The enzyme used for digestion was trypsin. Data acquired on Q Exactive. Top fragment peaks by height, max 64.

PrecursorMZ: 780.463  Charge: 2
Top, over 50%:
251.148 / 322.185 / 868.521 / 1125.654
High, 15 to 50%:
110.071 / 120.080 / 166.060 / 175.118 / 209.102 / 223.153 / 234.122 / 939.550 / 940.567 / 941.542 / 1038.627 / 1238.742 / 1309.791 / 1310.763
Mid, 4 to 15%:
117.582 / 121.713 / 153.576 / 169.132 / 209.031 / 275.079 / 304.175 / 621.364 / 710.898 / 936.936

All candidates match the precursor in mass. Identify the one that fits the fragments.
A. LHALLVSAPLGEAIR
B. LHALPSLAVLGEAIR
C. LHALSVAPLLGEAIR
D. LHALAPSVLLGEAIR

LHALSVAPLLGEAIR, candidate C. Matching b and y ions: 6 for A, 6 for B, 10 for C and 6 for D.

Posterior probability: 99%
Peak labels:
| m/z | ion |
|---|---|
| 110.071 | H immonium |
| 175.118 | y1+ |
| 209.102 | internal HA |
| 223.153 | a2+ |
| 251.148 | b2+ |
| 304.175 | b3-H2O+ |
| 322.185 | b3+ |
| 621.364 | b6+ |
| 868.521 | y8+ |
| 939.550 | y9+ |
| 1038.627 | y10+ |
| 1125.654 | y11+ |
| 1238.742 | y12+ |
| 1309.791 | y13+ |